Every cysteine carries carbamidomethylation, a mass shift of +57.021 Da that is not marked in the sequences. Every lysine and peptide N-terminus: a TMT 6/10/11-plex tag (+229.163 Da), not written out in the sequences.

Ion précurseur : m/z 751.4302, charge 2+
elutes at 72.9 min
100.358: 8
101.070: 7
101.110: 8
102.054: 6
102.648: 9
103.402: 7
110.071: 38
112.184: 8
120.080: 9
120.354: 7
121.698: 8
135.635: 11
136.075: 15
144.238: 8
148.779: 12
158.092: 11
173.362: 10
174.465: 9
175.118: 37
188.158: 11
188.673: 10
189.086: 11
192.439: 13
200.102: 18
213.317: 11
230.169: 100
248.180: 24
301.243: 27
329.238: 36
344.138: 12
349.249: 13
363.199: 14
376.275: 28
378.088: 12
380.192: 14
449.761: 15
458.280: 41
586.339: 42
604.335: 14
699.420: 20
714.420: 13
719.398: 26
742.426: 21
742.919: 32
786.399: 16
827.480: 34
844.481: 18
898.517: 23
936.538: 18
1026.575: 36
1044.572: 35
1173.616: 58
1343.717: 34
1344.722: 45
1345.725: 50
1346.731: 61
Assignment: VEQLQAQLSTR (prob. 99%)
Mods: only the fixed ones
Molecular formula: C61[13C]4H113N18[15N]O21
Share of listed intensity explained: 52%
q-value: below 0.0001
Protein's organism: Felis catus
Measured neutral mass: 1500.846 Da
Peaks accounted for:
m/z 101.070: imm Q
m/z 102.054: imm E
m/z 158.092: y1-NH3
m/z 175.118: y1
m/z 189.086: int(ST)
m/z 200.102: int(QA)
m/z 230.169: cleaved tag
m/z 301.243: a1
m/z 329.238: b1
m/z 363.199: y3
m/z 449.761: y8-H2O 2+
m/z 458.280: b2
m/z 586.339: b3
m/z 604.335: y5
m/z 699.420: b4
m/z 742.426: p-H2O 2+
m/z 742.919: p-NH3 2+
m/z 827.480: b5
m/z 898.517: b6
m/z 1026.575: b7
m/z 1044.572: y9
m/z 1173.616: y10

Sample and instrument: The analysed material came from Felis catus. Sample details: material: kidney cortex. Enzyme used for proteolysis: trypsin. Acquisition was done on Orbitrap Fusion Lumos.